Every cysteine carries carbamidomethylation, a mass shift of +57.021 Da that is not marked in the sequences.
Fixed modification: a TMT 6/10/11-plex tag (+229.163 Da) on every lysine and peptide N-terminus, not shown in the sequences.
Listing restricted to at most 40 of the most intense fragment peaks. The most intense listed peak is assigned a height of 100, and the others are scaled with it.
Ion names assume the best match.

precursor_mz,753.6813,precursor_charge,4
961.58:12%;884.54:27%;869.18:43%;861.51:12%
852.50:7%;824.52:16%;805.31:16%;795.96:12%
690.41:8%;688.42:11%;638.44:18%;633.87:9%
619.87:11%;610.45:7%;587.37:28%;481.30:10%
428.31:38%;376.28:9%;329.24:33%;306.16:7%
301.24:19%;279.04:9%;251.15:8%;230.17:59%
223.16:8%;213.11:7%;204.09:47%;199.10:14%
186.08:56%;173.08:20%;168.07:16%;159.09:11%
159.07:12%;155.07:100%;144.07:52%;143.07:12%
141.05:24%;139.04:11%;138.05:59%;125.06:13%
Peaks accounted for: 376.28 y(1), 587.37 y(3), 688.42 y(4), 884.54 y(6), 329.24 b(1), 428.31 b(2), 638.44 b(4), 824.52 b(5), 961.58 b(6), 481.30 b(6)^2+, 633.87 b(9)^2+, 690.41 b(10)^2+, 861.51 b(13)^2+, 795.96 b(12)-18^2+, 852.50 b(13)-18^2+, 301.24 a(1), 610.45 a(4), 138.05 HexNAc fragment oxonium, 144.07 HexNAc fragment oxonium, 168.07 HexNAc-2H2O oxonium, 186.08 HexNAc-H2O oxonium, 204.09 HexNAc oxonium, 869.18 Y0^3+, 223.16 HL-28 internal, 251.15 HL internal, 306.16 HPA internal, 159.09 immonium W, 230.17 tag ion
Call: VVPLWHPAHLQTLPVTPNK and O-linked sugar of composition HexNAc2 (+406.159 Da), position not fixed by the fragments, good, 90%
Observed mass: 3010.696 Da

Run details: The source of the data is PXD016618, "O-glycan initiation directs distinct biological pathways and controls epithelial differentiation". Biological source: Homo sapiens. Conditions of this sample: run type: fraction series; strain: HaCaT; material: keratinocyte cell line; extract: Jacalin lectin enriched desialylated O-glycopeptides; method: TMT10plex, Orbitrap Fusion, HCD/ETD; mixed conditions: wild type, GALNT1 knockout, GALNT2 knockout, GALNT3 knockout (three clones each); fraction: high pH fraction 8. Enzyme: trypsin.